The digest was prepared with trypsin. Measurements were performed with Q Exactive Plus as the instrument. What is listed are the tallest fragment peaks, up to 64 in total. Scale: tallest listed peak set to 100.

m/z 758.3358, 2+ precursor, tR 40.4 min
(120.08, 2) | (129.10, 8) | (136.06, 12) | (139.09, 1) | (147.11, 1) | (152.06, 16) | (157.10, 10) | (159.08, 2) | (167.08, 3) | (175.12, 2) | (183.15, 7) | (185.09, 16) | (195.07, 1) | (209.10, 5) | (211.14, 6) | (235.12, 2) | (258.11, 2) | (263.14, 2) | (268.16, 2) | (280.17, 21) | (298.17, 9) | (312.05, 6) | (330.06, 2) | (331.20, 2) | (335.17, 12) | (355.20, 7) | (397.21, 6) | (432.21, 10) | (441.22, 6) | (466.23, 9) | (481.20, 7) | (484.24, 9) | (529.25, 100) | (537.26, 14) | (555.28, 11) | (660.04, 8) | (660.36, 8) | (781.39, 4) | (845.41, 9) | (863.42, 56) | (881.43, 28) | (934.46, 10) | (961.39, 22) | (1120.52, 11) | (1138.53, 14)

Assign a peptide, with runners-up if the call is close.
SPLGEAPPGT(ph)PPC(cam)R (confidence 0.99)

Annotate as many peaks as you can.
175.12 is y1; 529.25 is y4; 961.39 is y8; 481.20 is y8²⁺; 185.09 is b2; 298.17 is b3; 355.20 is b4; 484.24 is b5; 555.28 is b6; 863.42 is y8-H3PO4; 934.46 is y9-H3PO4; 1120.52 is y11-H3PO4; 167.08 is b2-H2O; 280.17 is b3-H2O; 466.23 is b5-H2O; 537.26 is b6-H2O; 157.10 is a2; 183.15 is int(PL-CO); 211.14 is int(PL); 258.11 is int(GEA); 268.16 is int(PLG); 397.21 is int(PLGE)

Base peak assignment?
m/z 529.25: y4, the last 4 residues (PPCR), charge 1+.

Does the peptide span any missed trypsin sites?
Zero missed sites.

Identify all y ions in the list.
y1, y4 and y8.